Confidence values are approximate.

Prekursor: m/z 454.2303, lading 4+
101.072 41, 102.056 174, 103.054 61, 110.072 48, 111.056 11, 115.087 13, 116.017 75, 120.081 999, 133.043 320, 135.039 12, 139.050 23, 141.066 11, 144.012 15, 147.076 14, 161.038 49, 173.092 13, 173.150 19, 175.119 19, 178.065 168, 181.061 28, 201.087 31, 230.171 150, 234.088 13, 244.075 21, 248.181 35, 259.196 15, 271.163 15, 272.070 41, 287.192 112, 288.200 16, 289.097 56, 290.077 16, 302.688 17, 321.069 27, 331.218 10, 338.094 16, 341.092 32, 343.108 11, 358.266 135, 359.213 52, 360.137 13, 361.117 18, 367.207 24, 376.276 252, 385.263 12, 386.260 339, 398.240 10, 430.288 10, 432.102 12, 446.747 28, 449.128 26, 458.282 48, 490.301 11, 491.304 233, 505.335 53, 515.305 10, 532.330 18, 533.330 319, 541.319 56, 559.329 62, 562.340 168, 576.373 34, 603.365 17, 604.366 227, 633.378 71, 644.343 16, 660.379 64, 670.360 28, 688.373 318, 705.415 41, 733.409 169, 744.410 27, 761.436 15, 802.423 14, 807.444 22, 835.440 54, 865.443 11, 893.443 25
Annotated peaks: immonium F at 120.08; b2 at 386.26; immonium C(cam) at 133.04; b3 at 533.33; y1 at 376.28; y2 at 491.30; b4 at 604.37; immonium E at 102.06; b5 at 733.41; y3 at 562.34; whole tag at 230.17; a2 at 358.27; b1 at 287.19; y4 at 633.38; internal C[Carbamidomethyl]Q at 289.10; a3 at 505.34; immonium Q at 101.07; a5 at 705.42; a4 at 576.37; internal AE at 201.09; y5-NH3 at 744.41; internal C[Carbamidomethyl]C[Carbamidomethyl] at 321.07; internal C[Carbamidomethyl]C[Carbamidomethyl]Q at 449.13; b6 at 893.44; internal AEC[Carbamidomethyl] at 361.12; y5 at 761.44; a1 at 259.20; internal AE-CO at 173.09; internal AEC[Carbamidomethyl]-H2O at 343.11; a6 at 865.44
Proposed sequence: [TMT6plex]-GVFAEC[Carbamidomethyl]C[Carbamidomethyl]QAADK[TMT6plex]
Match probability: 99%
Mods: a TMT 6/10/11-plex tag on the N-terminus, carbamidomethylation on C6, carbamidomethylation on C7 and a TMT 6/10/11-plex tag on K12 | Elemental formula: C71[13C]8H126N18[15N]2O24S2 | Matched intensity: 71% | Protein: Albumin (ALB, P49822) | Observed mass: 1812.892 Da | Residues whose order the peaks leave open: none

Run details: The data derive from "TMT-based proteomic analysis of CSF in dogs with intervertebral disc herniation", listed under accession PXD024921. The sample was taken from Canis lupus familiaris. Recorded for this sample: material: cerebrospinal fluid; multiplexed groups: intervertebral disc herniation and healthy control, with pooled internal standard. Digestion: trypsin. The peptides were measured on Q Exactive Plus.